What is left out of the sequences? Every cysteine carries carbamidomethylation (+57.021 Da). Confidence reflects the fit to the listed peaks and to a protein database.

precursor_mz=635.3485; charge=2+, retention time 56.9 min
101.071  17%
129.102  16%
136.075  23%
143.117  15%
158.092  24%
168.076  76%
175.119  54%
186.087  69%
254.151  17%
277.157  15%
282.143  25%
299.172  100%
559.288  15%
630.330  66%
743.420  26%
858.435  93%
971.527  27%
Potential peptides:
* QGIIDIAQQGAR (near certain, 99%)
Modified residues: none
Theoretical neutral mass: 1268.6837 Da
Backbone bonds with an ion: 7 of 11
Measured neutral mass: 1268.682 Da
Fragment assignments:
a1 101.071
a2 158.092
b2-H2O 168.076
y1 175.119
b2 186.087
b3-NH3 282.143
b3 299.172
y5 559.288
y6 630.330
y7 743.420
y8 858.435
y9 971.527

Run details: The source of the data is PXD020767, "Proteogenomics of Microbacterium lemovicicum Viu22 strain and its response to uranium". The analysed material came from Microbacterium sp. LEw-1055. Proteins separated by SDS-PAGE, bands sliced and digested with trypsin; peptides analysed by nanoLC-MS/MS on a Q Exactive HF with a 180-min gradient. Sample conditions: strain: Viu22. Cleaved with trypsin. Tandem mass spectra were obtained on Q Exactive HF.